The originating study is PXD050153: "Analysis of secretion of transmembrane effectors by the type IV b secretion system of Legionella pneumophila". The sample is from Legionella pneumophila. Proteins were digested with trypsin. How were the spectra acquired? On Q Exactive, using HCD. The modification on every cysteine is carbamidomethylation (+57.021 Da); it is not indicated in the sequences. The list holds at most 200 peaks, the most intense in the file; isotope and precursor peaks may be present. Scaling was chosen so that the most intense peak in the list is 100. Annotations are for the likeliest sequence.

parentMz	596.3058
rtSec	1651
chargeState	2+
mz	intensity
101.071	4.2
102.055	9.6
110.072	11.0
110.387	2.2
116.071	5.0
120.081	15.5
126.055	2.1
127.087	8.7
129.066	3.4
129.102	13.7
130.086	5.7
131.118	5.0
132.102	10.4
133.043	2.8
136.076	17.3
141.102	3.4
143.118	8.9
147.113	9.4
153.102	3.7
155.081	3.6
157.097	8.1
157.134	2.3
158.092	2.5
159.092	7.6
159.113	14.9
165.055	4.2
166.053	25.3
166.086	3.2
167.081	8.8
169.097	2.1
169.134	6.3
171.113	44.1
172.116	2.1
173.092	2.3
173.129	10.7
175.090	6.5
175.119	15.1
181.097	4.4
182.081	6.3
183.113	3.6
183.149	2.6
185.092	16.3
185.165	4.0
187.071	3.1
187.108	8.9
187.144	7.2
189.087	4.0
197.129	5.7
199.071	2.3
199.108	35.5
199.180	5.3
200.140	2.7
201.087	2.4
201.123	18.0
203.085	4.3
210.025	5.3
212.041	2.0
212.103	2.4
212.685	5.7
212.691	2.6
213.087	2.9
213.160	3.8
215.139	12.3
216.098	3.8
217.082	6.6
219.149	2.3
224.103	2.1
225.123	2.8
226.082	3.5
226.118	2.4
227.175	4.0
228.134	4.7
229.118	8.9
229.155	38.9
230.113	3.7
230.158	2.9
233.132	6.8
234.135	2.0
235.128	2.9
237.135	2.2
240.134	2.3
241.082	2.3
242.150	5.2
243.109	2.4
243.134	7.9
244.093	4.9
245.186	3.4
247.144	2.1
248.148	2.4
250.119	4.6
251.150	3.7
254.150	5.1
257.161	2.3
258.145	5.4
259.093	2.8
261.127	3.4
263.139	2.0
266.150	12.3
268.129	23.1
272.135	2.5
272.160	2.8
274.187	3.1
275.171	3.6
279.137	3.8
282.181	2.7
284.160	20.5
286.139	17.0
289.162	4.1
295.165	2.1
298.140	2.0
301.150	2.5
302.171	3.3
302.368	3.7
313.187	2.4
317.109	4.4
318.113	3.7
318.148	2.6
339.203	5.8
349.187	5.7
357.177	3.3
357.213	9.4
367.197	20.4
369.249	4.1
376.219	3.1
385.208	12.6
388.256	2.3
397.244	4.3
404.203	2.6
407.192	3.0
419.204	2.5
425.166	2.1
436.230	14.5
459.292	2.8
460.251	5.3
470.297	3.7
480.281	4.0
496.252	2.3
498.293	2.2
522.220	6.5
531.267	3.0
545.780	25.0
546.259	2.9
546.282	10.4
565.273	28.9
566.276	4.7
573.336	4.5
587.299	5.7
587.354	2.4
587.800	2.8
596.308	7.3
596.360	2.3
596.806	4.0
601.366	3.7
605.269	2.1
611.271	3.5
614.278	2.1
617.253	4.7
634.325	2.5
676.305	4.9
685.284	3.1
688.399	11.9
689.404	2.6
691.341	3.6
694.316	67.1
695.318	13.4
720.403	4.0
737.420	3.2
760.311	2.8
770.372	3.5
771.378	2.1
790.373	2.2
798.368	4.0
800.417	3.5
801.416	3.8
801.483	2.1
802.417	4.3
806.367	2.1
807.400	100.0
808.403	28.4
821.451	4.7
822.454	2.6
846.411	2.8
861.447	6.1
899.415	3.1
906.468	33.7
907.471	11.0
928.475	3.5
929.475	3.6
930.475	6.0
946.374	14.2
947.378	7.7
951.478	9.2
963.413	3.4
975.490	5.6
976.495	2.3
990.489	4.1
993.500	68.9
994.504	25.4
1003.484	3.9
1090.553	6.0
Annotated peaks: 102.055 is imm E | 120.081 is imm F | 157.097 is PS-CO internal | 158.092 is y1-NH3 | 159.113 is SV-CO internal | 167.081 is PS-H2O internal | 169.097 is SV-H2O internal | 171.113 is a2 | 172.116 is a2 isotope | 175.119 is y1 | 181.097 is b2-H2O | 185.092 is PS internal | 185.165 is VI-CO internal | 187.108 is SV internal | 199.108 is b2 | 213.160 is VI internal | 215.139 is IE-CO internal | 225.123 is IE-H2O internal | 241.082 is EE-H2O internal | 243.134 is IE internal | 258.145 is a3 | 259.093 is EE internal | 266.150 is PSV-H2O internal | 268.129 is b3-H2O | 272.135 is y2-NH3 | 284.160 is PSV internal | 286.139 is b3 | 289.162 is y2 | 357.213 is a4 | 367.197 is b4-H2O | 385.208 is b4 | 397.244 is PSVI internal | 404.203 is y6++ | 419.204 is y3-NH3 | 436.230 is y3 | 470.297 is a5 | 480.281 is b5-H2O | 498.293 is b5 | 545.780 is y9++ | 546.282 is y9++ isotope | 565.273 is y4 | 566.276 is y4 isotope | 587.299 is p-H2O++ | 587.800 is p-H2O++ isotope | 596.308 is p++ | 596.806 is p++ isotope | 676.305 is y5-H2O | 694.316 is y5 | 695.318 is y5 isotope | 790.373 is y6-NH3 | 807.400 is y6 | 808.403 is y6 isotope | 906.468 is y7 | 907.471 is y7 isotope | 975.490 is y8-H2O | 976.495 is y8-H2O isotope | 993.500 is y8 | 994.504 is y8 isotope | 1090.553 is y9
Suggested sequence: TPSVIEEFNR
Match confidence: 99%
Alternative assignments: -
Calculated monoisotopic mass: 1190.5932 Da
Intensity explained: 56%
Backbone bonds with an ion: 9 of 9
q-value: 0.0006
Observed mass: 1190.597 Da
Residues whose order the peaks leave open: none